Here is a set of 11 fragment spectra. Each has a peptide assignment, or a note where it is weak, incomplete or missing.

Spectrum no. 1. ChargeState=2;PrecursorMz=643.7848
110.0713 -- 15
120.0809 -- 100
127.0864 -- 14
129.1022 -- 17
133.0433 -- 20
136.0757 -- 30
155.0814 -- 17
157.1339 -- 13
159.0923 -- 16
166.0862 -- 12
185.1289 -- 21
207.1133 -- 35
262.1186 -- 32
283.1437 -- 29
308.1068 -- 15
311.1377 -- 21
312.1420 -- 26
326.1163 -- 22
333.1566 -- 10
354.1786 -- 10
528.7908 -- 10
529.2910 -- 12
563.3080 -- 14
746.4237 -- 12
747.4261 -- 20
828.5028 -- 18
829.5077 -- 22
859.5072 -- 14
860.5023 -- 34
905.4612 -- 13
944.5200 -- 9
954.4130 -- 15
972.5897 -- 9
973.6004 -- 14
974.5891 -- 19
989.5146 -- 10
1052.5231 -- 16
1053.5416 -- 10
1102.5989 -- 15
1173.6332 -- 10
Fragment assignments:
120.0809 imm F
262.1186 b2
326.1163 y2
133.0433 imm C(cam)
308.1068 y2-H2O
954.4130 y8
166.0862 y1
354.1786 internal-PGAQ
333.1566 b3
Interpretation: FNAPGAQQFC(+57.02)F (70%) or other (30%)
Observed mass: 1285.555 Da

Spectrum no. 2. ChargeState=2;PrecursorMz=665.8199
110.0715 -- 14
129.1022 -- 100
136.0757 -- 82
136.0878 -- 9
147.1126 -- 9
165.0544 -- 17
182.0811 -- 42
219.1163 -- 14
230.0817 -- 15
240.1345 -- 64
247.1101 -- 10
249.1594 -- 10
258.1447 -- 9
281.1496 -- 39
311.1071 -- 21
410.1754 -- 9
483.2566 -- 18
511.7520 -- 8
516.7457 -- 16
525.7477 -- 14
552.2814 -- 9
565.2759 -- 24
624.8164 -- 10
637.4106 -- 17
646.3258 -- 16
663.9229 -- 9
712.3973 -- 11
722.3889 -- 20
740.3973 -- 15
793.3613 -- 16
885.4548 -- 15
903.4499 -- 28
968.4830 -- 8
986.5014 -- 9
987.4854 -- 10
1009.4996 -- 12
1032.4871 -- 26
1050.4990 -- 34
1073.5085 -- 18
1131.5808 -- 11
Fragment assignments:
136.0757 imm Y
240.1345 b2-H2O
182.0811 y1
281.1496 y2
1050.4990 b9
903.4499 b8
1032.4871 b9-H2O
311.1071 internal-YM(+15.99)
722.3889 b7-H2O
483.2566 internal-PSQGI
1073.5085 y9
516.7457 b9-H2O(2+)
885.4548 b8-H2O
740.3973 b7
219.1163 internal-M(+15.99)V-CO
525.7477 b9(2+)
1009.4996 y9-CH4SO
712.3973 a7
247.1101 internal-M(+15.99)V
410.1754 y3-H2O
258.1447 b2
552.2814 b5-H2O
Interpretation: EKPSQGIYM(+15.99)VY (99%)
Precursor error: -1.7 ppm; Backbone bonds with an ion: 5 of 10; Taxon: Homo sapiens; Observed mass: 1329.625 Da

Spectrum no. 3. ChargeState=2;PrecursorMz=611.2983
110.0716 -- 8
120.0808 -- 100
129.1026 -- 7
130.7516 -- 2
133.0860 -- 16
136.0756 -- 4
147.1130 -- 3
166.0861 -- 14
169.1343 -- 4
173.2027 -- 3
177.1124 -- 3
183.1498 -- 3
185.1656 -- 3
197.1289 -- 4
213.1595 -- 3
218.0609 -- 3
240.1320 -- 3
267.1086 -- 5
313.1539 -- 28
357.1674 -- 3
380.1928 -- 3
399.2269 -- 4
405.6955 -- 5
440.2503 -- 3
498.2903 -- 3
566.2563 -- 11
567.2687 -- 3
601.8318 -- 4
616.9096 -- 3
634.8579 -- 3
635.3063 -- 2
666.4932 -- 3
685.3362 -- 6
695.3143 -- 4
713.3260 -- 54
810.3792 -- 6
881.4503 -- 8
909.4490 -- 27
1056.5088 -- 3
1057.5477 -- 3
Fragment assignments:
120.0808 imm F
713.3260 b6
313.1539 y2
909.4490 b8
166.0861 y1
566.2563 b5
110.0716 imm H
881.4503 a8
810.3792 b7
405.6955 b7(2+)
267.1086 b2
169.1343 internal-PV-CO
197.1289 internal-PV
695.3143 b6-H2O
357.1674 b6(2+)
380.1928 b3
1056.5088 b9
Interpretation: HEIGEFPVFF (99%)
Precursor error: -3.7 ppm; Backbone bonds with an ion: 7 of 9; Taxon: Homo sapiens; Observed mass: 1220.582 Da

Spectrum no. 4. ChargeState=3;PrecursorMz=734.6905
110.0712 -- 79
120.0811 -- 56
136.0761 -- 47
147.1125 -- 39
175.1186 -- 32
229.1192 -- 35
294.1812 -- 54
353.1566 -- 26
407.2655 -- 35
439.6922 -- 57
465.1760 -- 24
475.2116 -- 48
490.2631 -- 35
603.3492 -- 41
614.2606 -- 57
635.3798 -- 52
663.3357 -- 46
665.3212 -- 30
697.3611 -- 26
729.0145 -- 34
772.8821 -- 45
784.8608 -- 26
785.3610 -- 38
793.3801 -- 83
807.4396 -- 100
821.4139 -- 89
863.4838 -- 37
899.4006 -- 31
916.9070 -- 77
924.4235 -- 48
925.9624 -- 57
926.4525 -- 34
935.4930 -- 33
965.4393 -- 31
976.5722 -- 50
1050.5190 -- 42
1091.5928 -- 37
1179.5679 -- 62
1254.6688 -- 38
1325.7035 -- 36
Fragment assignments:
807.4396 y7
793.3801 b7
110.0712 imm H
1179.5679 y10
120.0811 imm F
924.4235 b8
1050.5190 y9
603.3492 y5
490.2631 y4
729.0145 precursor-NH3(3+)
935.4930 y8
175.1186 y1
665.3212 b6
Interpretation: LHDIN(+0.98)AQMVEDQGFLDSLR (90%)
Precursor error: +3.4 ppm; Backbone bonds with an ion: 10 of 18; Taxon: Homo sapiens; Observed mass: 2201.050 Da

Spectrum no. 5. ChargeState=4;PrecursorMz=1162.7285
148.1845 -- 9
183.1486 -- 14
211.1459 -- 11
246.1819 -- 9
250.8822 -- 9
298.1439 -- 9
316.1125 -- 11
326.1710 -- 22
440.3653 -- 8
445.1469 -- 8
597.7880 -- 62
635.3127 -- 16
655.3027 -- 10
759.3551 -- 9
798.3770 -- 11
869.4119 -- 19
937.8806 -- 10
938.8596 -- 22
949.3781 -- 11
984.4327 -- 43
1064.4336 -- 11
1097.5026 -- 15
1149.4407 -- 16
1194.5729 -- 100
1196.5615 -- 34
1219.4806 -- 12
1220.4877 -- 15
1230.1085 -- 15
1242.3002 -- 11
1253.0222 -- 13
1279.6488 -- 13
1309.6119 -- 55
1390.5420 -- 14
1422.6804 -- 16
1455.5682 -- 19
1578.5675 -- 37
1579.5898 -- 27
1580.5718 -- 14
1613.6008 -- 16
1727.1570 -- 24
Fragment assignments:
1194.5729 y10
597.7880 y10(2+)
1309.6119 y11
984.4327 y8
1578.5675 b13
326.1710 internal-LDP
869.4119 y7
1422.6804 y12
635.3127 y5
1097.5026 y9
1220.4877 b10 isotope
183.1486 internal-PL-CO
1390.5420 b24(2+)
1219.4806 b10
798.3770 y6
211.1459 internal-PL
316.1125 internal-EGE
655.3027 y11(2+)
246.1819 y2
759.3551 b6
Interpretation: KWSLEDDDDDEDDPAEAEKEGNEM(+15.99)EGEELDPLDAYMEEVK at M+2 (75%) or KWSLEDDDDDEDDPAEAEKEGN(+0.98)EM(+15.99)EGEELDPLDAYMEEVK at M+1 (15%)
Deamidation and a 13C precursor both add about 1 Da.
Taxon: Homo sapiens; Observed mass: 4646.885 Da (M+2 peak)

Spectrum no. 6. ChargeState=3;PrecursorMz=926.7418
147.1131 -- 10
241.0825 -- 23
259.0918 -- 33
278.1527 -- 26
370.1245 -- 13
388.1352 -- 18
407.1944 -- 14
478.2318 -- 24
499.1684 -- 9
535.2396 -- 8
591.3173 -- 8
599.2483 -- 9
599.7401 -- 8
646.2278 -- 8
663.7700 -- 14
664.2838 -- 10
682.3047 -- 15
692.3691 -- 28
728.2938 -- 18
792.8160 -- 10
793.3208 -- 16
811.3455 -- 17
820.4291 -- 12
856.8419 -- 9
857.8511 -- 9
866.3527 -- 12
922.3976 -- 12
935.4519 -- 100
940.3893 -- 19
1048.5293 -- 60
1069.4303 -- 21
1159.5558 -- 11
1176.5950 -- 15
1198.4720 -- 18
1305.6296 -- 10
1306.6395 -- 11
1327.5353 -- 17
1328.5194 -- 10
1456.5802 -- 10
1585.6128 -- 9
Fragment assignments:
935.4519 y8
1048.5293 y9
259.0918 internal-EE
692.3691 y6
278.1527 y2
478.2318 y4
241.0825 internal-EE-H2O
1069.4303 b9-NH3
940.3893 b8-NH3
728.2938 b12-H2O(2+)
388.1352 internal-EEE
1198.4720 b10-NH3
1327.5353 b11-NH3
811.3455 b7-NH3
793.3208 b13-H2O(2+) isotope
682.3047 b6-NH3
1176.5950 y10
407.1944 y3
663.7700 b11-H2O(2+)
370.1245 internal-EEE-H2O
922.3976 b15(2+)
820.4291 y7
1306.6395 y11 isotope
1159.5558 y10-NH3
1305.6296 y11
792.8160 b13-H2O(2+)
147.1131 y1
1456.5802 b12-NH3
1585.6128 b13-NH3
856.8419 b14-H2O(2+)
599.2483 b10-H2O(2+)
591.3173 y5
599.7401 b10-NH3(2+)
Interpretation: QPSKEEEEEEEEEQLN(+0.98)QTLAEMK (95%)
Precursor error: -1.3 ppm; Backbone bonds with an ion: 11 of 22; Taxon: Homo sapiens; Observed mass: 2777.204 Da

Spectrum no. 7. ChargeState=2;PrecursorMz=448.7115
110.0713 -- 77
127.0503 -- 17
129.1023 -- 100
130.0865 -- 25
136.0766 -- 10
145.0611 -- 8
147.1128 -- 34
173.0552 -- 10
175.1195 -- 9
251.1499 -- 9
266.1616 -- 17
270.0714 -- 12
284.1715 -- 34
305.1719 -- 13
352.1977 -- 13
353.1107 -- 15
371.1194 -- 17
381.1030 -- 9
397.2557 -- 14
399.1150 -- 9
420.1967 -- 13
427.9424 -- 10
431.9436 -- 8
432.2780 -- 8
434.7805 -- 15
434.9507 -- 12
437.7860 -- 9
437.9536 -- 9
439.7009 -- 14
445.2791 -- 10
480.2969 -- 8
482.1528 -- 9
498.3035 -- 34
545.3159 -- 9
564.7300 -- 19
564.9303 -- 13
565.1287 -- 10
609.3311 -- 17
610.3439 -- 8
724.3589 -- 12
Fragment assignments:
129.1023 y1-H2O
110.0713 imm H
284.1715 y2
147.1128 y1
498.3035 y4
130.0865 y1-NH3
266.1616 y2-H2O
609.3311 y5
371.1194 a4
439.7009 precursor-H2O(2+)
397.2557 y3
420.1967 y7(2+)
305.1719 y5(2+)
352.1977 internal-TLH
270.0714 b3-H2O
724.3589 y6
173.0552 b2
251.1499 internal-LH
482.1528 b5-H2O
399.1150 b4
381.1030 b4-H2O
145.0611 a2
480.2969 y4-H2O
Interpretation: GDDE(-18.01)TLHK (65%) or GDD(-18.01)ETLHK (15%) or GDDET(-18.01)LHK (10%)
The site of the modification is ambiguous.
Taxon: Homo sapiens; Observed mass: 895.408 Da

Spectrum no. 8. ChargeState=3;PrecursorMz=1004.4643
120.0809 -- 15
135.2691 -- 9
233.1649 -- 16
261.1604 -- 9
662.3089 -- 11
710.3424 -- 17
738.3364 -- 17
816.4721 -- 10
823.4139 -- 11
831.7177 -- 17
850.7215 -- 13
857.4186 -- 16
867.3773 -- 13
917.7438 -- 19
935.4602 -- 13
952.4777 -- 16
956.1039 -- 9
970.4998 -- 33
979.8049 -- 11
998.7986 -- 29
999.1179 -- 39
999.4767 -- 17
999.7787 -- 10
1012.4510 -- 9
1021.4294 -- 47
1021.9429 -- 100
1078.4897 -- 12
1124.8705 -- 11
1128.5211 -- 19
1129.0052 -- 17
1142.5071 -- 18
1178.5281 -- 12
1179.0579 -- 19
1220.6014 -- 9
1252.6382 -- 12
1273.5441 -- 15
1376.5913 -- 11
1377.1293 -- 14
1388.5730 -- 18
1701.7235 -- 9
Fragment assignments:
1021.4294 y17(2+)
970.4998 b9
998.7986 precursor-NH3(3+)
1179.0579 b21-H2O(2+)
1128.5211 y19(2+)
917.7438 y24(3+)
1142.5071 y9
1388.5730 y11
738.3364 y6
1129.0052 b20-NH3(2+)
233.1649 a2
952.4777 b9-H2O
857.4186 b8
120.0809 imm F
1273.5441 y10
935.4602 b17(2+)
867.3773 y7
1252.6382 b12
1012.4510 y17-H2O(2+)
261.1604 b2
Interpretation: FLSN(+0.98)GHVTIPGQQDKDMFQETMEAMR (55%) or FLSNGHVTIPGQ(+0.98)QDKDMFQETMEAMR (25%) or other (20%)
The site of the modification is ambiguous.
Taxon: Homo sapiens; Observed mass: 3010.371 Da

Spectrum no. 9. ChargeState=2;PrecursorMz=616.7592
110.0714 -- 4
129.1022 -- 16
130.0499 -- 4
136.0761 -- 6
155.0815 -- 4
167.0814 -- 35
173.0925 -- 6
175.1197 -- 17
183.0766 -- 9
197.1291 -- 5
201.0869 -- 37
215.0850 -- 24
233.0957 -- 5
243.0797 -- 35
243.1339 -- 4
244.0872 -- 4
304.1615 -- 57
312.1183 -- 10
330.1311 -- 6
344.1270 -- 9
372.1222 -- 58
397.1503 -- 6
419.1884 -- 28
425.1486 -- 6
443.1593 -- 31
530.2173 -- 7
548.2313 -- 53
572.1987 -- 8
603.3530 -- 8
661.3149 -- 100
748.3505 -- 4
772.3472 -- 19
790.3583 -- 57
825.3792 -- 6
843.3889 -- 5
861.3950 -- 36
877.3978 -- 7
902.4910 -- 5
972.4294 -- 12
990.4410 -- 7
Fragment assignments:
661.3149 y5
372.1222 b3
790.3583 y6
304.1615 y2
548.2313 y4
201.0869 internal-EA
861.3950 y7
243.0797 b2
443.1593 b4
419.1884 y3
215.0850 a2
772.3472 y6-H2O
175.1197 y1
972.4294 y8-H2O
312.1183 internal-EAE-H2O
183.0766 internal-EA-H2O
344.1270 a3
572.1987 b5
990.4410 y8
530.2173 y4-H2O
425.1486 b4-H2O
330.1311 internal-EAE
173.0925 internal-EA-CO
843.3889 y7-H2O
243.1339 internal-EL
Interpretation: E(-18.01)MEAELEDER (70%) or EME(-18.01)AELEDER (15%)
The site of the modification is ambiguous.
Taxon: Homo sapiens; Observed mass: 1231.504 Da

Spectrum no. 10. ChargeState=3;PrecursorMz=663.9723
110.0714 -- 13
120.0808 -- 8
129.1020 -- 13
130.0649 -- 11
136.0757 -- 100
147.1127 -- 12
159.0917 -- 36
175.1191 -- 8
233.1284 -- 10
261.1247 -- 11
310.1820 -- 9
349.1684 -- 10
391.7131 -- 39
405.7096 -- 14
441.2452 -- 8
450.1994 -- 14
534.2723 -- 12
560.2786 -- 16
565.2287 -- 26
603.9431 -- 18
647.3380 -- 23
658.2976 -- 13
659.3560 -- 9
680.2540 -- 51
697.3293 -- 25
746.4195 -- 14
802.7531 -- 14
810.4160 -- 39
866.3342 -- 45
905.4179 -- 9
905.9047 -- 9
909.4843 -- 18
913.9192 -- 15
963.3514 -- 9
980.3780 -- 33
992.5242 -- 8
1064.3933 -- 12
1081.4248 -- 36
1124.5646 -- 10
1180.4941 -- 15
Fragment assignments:
136.0757 imm Y
159.0917 imm W
697.3293 b6
913.9192 y15(2+)
658.2976 precursor-NH3(3+)
110.0714 imm H
129.1020 y1-H2O
147.1127 y1
261.1247 b2
349.1684 b6(2+)
233.1284 a2
Interpretation: YPIEHGVVTNWDDM(+57.02)EK (10%) or YPIEHGVVTNWDDME(+57.02)K (5%) or YPIEH(+57.02)GVVTNWDDMEK (5%) or YPIEHGVVTNWD(+57.02)DMEK (5%) or other (75%)
The site of the modification is ambiguous.
Observed mass: 1988.895 Da

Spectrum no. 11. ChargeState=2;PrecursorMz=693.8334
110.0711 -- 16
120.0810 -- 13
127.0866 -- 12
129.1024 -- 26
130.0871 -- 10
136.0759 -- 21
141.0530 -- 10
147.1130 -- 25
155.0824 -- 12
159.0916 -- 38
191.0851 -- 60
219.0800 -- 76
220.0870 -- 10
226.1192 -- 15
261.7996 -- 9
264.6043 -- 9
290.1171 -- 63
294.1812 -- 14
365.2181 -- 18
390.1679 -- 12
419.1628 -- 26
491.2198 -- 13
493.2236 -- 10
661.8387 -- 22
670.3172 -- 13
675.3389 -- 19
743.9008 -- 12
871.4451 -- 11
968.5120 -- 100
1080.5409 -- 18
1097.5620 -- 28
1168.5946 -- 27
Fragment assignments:
968.5120 y8
219.0800 b2
290.1171 b3
191.0851 a2
1097.5620 y9
1168.5946 y10
129.1024 y1-H2O
419.1628 b4
147.1130 y1
661.8387 precursor-CH4SO(2+)
136.0759 imm Y
675.3389 internal-PYETIA
365.2181 y3
226.1192 b3-CH4SO
294.1812 y2
120.0810 imm F
390.1679 internal-EPY
155.0824 b2-CH4SO
871.4451 y7
130.0871 y1-NH3
Interpretation: M(+15.99)AAEPYETIAFK (99%)
Precursor error: -1.0 ppm; Backbone bonds with an ion: 7 of 11; Taxon: Homo sapiens; Observed mass: 1385.652 Da

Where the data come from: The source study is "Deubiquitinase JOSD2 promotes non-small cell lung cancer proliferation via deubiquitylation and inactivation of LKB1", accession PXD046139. Source species: Homo sapiens. The study asks how the deubiquitinase JOSD2 promotes non-small cell lung cancer growth, and it identifies LKB1 as a substrate whose kinase activity JOSD2 suppresses. The sample: material: cell lysate affinity pull-down. Proteolysis: trypsin. For these measurements the instrument was Q Exactive Plus and fragmentation was done by HCD.